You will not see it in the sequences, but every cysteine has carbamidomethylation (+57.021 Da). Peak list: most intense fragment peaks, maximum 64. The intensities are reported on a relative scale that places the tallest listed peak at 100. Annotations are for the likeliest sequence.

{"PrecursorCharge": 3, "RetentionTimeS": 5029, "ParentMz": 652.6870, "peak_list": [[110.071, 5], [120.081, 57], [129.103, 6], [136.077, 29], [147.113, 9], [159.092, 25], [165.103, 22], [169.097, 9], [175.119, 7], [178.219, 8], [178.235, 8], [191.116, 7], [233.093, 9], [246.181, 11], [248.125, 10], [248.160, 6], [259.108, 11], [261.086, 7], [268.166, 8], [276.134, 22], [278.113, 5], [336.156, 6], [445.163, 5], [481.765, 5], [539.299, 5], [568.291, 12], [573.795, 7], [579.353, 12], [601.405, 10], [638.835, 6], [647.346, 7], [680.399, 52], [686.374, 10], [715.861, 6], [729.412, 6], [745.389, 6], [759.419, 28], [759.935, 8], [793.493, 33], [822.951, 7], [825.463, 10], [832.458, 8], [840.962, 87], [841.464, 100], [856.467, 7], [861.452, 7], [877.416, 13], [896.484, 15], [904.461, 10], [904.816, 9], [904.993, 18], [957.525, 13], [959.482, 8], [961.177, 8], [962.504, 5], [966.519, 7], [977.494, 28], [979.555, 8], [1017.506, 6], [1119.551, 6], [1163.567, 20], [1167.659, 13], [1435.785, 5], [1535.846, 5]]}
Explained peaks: y1 (147.113), y2 (246.181), y5 (579.353), y6 (680.399), y7 (793.493), y8 (979.555), y10 (1167.659), y13++ (759.419), y14++ (840.962), y15++ (904.993), b2 (276.134), b8 (977.494), b9 (1163.567), b10++ (638.835), y1-H2O (129.103), y8-NH3++ (481.765), y14-NH3++ (832.458), y15-NH3++ (896.484), b2-NH3 (259.108), b8-H2O (959.482), b12-H2O++ (715.861), TAY internal (336.156), Imm-F (120.081), Imm-Y (136.077), Imm-W (159.092), y14++ isotope (841.464)
Best hit: FQYRPPSTWLTAYVVK
Estimated confidence: 99%
Modifications: none
Elemental formula: C95H138N22O23
Mass error: +4.4 ppm
Explained intensity: 67%
Backbone bonds with an ion: 10 of 15
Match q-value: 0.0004
Protein: Complement C3 (C3, Q2UVX4)
Location: 1068-1083
Precursor neutral mass: 1955.039 Da

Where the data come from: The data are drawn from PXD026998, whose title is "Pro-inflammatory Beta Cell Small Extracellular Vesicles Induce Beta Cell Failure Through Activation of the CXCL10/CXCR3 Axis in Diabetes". Sampled organism(s): Mus musculus. enzyme=trypsin. The instrument was Orbitrap Fusion Lumos, and the fragmentation method was HCD.